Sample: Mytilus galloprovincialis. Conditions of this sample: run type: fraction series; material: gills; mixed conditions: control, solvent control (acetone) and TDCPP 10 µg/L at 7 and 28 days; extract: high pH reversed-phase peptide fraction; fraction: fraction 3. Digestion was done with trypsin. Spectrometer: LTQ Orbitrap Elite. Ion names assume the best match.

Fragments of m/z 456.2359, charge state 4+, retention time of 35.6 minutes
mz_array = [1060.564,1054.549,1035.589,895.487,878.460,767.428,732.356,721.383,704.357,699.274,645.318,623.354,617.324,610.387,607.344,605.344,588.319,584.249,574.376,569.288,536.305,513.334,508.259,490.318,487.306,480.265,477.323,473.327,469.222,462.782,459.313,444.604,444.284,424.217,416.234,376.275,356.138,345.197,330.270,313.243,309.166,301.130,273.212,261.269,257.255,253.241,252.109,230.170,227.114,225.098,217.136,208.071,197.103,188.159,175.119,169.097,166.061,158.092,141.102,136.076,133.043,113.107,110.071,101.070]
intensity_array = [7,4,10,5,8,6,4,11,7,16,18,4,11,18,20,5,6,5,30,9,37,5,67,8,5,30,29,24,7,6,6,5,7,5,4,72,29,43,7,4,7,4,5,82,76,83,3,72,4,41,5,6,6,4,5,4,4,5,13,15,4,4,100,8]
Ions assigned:
immonium Q	101.070
immonium H	110.071
a2	197.103
b2	225.098
whole tag	230.170
b3	356.138
y1	376.275
y6(2+)	462.782
b4	469.222
y2	513.334
b5	584.249
y3	610.387
b6	699.274
y7-17	1035.589
Sequence: SHMLDDAQASRPHK[TMT6plex]
How sure: firm, 99%
Runners-up: nothing close
Mods: a TMT 6/10/11-plex tag on K14 | Formula: C73[13C]4H125N24[15N]O24S | Theoretical neutral mass: 1820.9155 Da | Mass error: -0.5 ppm | Explained intensity: 34% | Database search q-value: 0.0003 | Source protein: Heterogeneous nuclear ribonucleoprotein A1/A3 (MGAL_10B015944, A0A8B6D225) | Residues: 89-102 | Observed mass: 1820.914 Da